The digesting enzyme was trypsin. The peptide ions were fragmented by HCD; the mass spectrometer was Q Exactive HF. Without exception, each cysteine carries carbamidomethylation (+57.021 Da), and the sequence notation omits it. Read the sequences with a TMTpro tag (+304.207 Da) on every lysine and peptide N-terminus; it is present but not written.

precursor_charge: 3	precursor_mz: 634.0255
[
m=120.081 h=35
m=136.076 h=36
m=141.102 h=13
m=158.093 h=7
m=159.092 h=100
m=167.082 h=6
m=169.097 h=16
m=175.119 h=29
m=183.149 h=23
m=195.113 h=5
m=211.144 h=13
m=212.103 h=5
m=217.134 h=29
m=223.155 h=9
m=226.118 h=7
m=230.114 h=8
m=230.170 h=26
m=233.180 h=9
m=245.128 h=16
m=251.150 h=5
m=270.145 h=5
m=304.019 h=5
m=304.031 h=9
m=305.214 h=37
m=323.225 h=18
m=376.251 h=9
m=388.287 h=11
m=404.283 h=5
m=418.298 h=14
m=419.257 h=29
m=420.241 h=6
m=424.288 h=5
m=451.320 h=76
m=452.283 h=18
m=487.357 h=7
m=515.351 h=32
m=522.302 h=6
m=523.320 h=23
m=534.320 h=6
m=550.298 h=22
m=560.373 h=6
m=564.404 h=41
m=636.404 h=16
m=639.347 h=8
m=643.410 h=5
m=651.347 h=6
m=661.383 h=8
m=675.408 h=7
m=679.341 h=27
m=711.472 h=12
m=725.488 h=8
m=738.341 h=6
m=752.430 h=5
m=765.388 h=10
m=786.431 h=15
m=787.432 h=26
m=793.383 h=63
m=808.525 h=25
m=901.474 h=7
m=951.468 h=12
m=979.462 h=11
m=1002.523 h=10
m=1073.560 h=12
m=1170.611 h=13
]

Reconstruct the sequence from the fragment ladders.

With m/z 634.0255 and charge 3+, the precursor has a neutral mass of 1899.055 Da.

y-ion series, C-terminus onward, starting at 19.018 (water plus a proton):
y1 451.320: +432.302 = K(+304.21)
y2 564.404: +113.084 = L/I
y3 711.472: +147.068 = F
y4 808.525: +97.053 = P
Difference between MH+ and the last y ion: 1091.54 = a stretch that the mass alone does not identify

b-ion ladder, read starting at the N-terminus, from a single proton (1.007):
b1 419.257: +418.250 = N with the terminal +304.21
b2 550.298: +131.041 = M
b3 679.341: +129.043 = E
b4 793.383: +114.042 = N
b5 979.462: +186.079 = W

From b 979.462, y 808.525 and the neutral mass: 113.08 = L/I

NMENWIPFLK matches; calculated mass 1899.057 Da. The steps do not tell L from I, so the letters chosen there are not shown by the ladders.

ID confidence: almost certain
Ion assignments:
- imm(F), 120.081
- imm(W), 159.092
- IP-CO internal, 183.149
- IP internal, 211.144
- PF-CO internal, 217.134
- PF internal, 245.128
- intact tag, 305.214
- b1, 419.257
- y1, 451.320
- a2, 522.302
- b2, 550.298
- y2, 564.404
- a3, 651.347
- b3, 679.341
- y3, 711.472
- a4, 765.388
- b4, 793.383
- y4, 808.525
- a5, 951.468
- b5, 979.462